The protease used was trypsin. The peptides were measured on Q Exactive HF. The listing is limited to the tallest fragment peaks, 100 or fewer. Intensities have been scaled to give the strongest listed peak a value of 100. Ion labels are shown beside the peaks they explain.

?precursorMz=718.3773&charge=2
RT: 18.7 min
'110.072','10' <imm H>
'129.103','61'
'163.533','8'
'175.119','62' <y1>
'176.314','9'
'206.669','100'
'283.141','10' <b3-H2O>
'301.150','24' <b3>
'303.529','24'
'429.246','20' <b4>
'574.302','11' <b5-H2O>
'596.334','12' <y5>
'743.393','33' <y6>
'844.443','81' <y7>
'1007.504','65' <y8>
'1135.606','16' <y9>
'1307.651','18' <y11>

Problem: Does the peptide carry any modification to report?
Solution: None to report.

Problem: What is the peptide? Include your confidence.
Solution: KGDKYTFGNIHR
Assignment confidence: confident

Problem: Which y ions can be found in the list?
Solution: y1, y5, y6, y7, y8, y9 and y11.

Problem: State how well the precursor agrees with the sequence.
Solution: By calculation the m/z is 718.3757, which means an error of +2.3 ppm.